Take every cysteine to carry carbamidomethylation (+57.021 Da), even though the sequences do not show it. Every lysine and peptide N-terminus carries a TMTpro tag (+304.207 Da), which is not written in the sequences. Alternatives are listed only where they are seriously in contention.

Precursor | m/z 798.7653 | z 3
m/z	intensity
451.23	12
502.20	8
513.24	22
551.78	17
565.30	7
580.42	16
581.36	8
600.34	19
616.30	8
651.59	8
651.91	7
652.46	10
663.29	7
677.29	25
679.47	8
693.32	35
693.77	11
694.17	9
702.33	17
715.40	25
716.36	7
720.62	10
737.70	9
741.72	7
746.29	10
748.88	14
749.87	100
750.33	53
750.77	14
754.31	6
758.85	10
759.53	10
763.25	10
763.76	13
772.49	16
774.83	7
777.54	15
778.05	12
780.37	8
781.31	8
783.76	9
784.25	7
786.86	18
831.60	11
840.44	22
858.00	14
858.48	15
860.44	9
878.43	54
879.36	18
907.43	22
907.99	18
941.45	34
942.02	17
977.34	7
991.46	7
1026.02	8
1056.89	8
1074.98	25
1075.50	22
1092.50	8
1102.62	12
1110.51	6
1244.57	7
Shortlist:
  AVGSLVDGVEATLYDSPAVAR (90%)
Explained intensity: 46%
Backbone bonds with an ion: 10 of 20
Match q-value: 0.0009
Protein: Putative helicase protein (KY5_3109c, A0A291Q9F3)
Measured neutral mass: 2393.274 Da
Order not shown by the fragments: A1-V9, P17-V19
Peaks accounted for:
* 513.24 = y5
* 600.34 = y6
* 616.30 = b10++
* 651.91 = b11++
* 693.32 = b12-H2O++
* 702.33 = b12++
* 715.40 = y7
* 716.36 = y7 isotope
* 749.87 = b13-H2O++
* 758.85 = b13++
* 831.60 = b6 or b14-H2O++
* 840.44 = b14++
* 860.44 = y8-H2O
* 878.43 = y8
* 879.36 = y8 isotope
* 941.45 = b16++
* 991.46 = y9
* 1074.98 = b19++
* 1092.50 = y10
* 1102.62 = b9
* 1110.51 = b20++

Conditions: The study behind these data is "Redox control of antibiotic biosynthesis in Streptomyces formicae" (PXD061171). organism=Streptomyces formicae. Sample details: material: whole-cell biomass; medium: SFM agar; time: 5 days growth. The digesting enzyme was trypsin. Fragment spectra were generated by CID and measured on Orbitrap Eclipse. MS2 resolution: low (0.5 m/z tolerance).